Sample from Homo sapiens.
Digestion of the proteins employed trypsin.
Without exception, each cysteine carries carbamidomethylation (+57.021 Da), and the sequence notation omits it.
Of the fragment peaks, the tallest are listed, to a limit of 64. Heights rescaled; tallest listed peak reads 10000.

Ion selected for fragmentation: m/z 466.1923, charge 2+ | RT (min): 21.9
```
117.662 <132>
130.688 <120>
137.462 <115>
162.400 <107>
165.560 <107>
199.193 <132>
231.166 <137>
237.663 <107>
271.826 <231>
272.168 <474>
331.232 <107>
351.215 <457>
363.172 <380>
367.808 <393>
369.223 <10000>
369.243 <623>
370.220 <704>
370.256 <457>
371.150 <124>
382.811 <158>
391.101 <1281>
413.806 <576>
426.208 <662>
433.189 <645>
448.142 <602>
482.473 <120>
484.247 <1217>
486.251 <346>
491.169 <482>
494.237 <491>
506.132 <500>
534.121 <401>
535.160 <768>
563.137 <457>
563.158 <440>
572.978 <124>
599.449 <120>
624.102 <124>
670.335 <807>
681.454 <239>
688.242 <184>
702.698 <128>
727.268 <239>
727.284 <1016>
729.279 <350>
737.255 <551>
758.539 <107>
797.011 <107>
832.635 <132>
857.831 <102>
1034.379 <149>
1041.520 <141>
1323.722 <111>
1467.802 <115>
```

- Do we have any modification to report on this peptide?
  Yes: phosphorylation on Y3.

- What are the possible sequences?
  - GFY(ph)DPPR (confidence 98%)

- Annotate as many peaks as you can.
  y2 = 272.168, y3-H2O = 351.215, y3 = 369.223, int. FY(ph) = 391.101, y4 = 484.247, int. FY(ph)D = 506.132, a4 = 535.160, b4 = 563.158, y5 = 727.284

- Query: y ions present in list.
  y2, y3, y4 and y5.

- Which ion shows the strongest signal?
  m/z 369.223 is y3: the last 3 residues (PPR), charge 1+.

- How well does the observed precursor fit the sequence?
  Theory gives m/z 466.1891; the error is then +6.8 ppm.